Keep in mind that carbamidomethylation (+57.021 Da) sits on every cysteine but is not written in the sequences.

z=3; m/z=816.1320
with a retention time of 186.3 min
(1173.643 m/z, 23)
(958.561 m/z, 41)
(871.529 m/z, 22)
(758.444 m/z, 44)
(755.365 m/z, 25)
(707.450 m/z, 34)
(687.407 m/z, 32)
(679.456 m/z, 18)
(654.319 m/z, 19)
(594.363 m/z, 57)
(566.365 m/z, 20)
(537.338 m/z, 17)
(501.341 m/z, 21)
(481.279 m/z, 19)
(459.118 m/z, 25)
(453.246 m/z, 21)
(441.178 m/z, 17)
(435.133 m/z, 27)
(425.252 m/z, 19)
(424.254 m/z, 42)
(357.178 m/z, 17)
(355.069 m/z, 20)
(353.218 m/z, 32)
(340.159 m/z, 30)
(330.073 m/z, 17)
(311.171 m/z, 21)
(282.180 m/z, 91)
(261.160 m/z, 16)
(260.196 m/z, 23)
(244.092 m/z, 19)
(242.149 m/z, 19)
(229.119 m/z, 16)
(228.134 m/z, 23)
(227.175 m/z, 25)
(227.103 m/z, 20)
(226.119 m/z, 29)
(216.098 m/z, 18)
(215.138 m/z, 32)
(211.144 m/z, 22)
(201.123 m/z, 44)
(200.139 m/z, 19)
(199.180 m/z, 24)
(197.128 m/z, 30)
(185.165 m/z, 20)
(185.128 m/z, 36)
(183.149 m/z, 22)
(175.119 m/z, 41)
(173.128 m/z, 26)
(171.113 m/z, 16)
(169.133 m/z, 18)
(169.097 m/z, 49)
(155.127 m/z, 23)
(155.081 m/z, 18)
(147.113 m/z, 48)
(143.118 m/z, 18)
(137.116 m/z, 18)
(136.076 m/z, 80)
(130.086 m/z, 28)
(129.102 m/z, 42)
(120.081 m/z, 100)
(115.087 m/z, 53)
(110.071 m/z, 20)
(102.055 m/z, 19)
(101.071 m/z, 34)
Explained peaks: 147.113 is y1 +K; 260.196 is y2 +L; 501.341 is y4 +QL; 687.407 is y6 +AD; 758.444 is y7 +A; 871.529 is y8 +L; 958.561 is y9 +S; 1173.643 is y11 +SQ; 169.097 is b2 +PA; 282.180 is b3 +L; 353.218 is b4 +A; 424.254 is b5 +A; 537.338 is b6 +L; 594.363 is b7 +G; 707.450 is b8 +L; 129.102 is y1-H2O; 130.086 is y1-NH3; 566.365 is a7; 226.119 is internal PGA; 242.149 is internal ALG; 340.159 is internal PGAN; 357.178 is internal DQL; 453.246 is internal PGANL; 101.071 is Q immonium
Putative peptide: PALAALGLPGANLNSQSLAADQLLK - very strong
Molecular formula: C108H184N30O34
Monoisotopic mass: 2445.3591 Da
Share of listed intensity explained: 43%
Bonds covered: 15 of 24
Protein match: Serine/arginine-rich splicing factor 11 (SRSF11, Q05519)
Protein positions: 165-189
Taxon: Homo sapiens
Precursor neutral mass: 2445.374 Da
Order not fixed by the main ion series: P1-A2, P9-N14, S15-Q16, A20-D21, Q22-L23

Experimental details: In terms of species, the sample is from Homo sapiens. Recorded for this sample: material: breast tumour tissue (FFPE) spiked with super-SILAC mix. The experiment used HCD for fragmentation.